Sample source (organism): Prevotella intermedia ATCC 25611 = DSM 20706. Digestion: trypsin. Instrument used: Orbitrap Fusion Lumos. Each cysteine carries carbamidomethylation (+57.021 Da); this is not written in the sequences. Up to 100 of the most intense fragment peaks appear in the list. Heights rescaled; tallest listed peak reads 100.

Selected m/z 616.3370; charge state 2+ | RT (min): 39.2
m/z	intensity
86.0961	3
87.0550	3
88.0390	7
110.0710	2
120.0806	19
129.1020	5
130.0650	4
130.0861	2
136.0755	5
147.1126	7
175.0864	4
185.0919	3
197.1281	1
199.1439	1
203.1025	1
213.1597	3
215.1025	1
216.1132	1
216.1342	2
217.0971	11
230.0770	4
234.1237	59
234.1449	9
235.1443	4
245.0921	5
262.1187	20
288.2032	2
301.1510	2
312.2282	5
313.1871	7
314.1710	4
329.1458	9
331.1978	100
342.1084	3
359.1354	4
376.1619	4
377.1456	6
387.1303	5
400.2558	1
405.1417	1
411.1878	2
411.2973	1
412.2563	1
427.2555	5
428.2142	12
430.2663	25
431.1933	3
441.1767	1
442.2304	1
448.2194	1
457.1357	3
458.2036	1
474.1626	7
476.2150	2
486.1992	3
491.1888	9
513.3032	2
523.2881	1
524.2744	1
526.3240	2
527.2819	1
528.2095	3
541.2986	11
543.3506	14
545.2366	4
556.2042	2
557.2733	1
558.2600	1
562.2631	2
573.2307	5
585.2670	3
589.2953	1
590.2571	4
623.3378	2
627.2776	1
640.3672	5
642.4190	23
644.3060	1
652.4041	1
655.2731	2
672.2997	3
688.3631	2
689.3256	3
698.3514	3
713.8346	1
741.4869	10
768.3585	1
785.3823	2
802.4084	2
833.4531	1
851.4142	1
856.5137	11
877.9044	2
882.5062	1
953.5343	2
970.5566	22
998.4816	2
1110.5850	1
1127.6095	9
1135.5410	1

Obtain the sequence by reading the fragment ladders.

A precursor at m/z 616.3370 with charge 2+ means a neutral mass of 1230.659 Da.

Take water plus a proton (19.018) as the start and read the y series from the C-terminus:
y1 147.1126: +128.0948 = K
y2 234.1449: +87.0323 = S
y3 331.1978: +97.0529 = P
y4 430.2663: +99.0685 = V
y5 543.3506: +113.0843 = L/I
y6 642.4190: +99.0684 = V
y7 741.4869: +99.0679 = V
y8 856.5137: +115.0268 = D
y9 970.5566: +114.0429 = N
Taking the last y ion from MH+ leaves 261.11 = tentatively F + N, order unknown

The b ions, taken from the N-terminus, build up from a proton (1.007):
b2 262.1187: +261.1114 = tentatively F + N, order unknown
b3 376.1619: +114.0432 = N
b4 491.1888: +115.0269 = D
b5 590.2571: +99.0683 = V
b6 689.3256: +99.0685 = V
b7 802.4084: +113.0828 = L/I

Together the steps give {261.1114}NDVVLVPSK, with each open stretch written as its mass. Any L could be I.

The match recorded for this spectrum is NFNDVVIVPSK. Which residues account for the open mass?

Gap 261.1114 -> NF (261.111)
The whole peptide comes to 1230.661 Da, against 1230.659 measured.

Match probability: 0.99
Matched peaks:
86.0961,Imm-L/I
87.0550,a1
88.0390,Imm-D
120.0806,Imm-F
129.1020,y1-H2O
130.0861,y1-NH3
147.1126,y1
185.0919,int. PS
197.1281,int. VP
199.1439,int. VV
213.1597,int. VI
215.1025,int. DV
216.1342,y2-H2O
230.0770,int. ND
234.1237,a2
234.1449,y2
245.0921,b2-NH3
262.1187,b2
312.2282,int. VVI
313.1871,y3-H2O
314.1710,y3-NH3
329.1458,int. NDV
331.1978,y3
359.1354,b3-NH3
376.1619,b3
377.1456,int. FND
411.2973,int. VVIV
412.2563,y4-H2O
427.2555,int. DVVI
428.2142,int. NDVV
430.2663,y4
474.1626,b4-NH3
476.2150,int. FNDV
491.1888,b4
526.3240,y5-NH3
543.3506,y5
562.2631,a5
573.2307,b5-NH3
590.2571,b5
642.4190,y6
672.2997,b6-NH3
689.3256,b6
741.4869,y7
785.3823,b7-NH3
802.4084,b7
856.5137,y8
953.5343,y9-NH3
970.5566,y9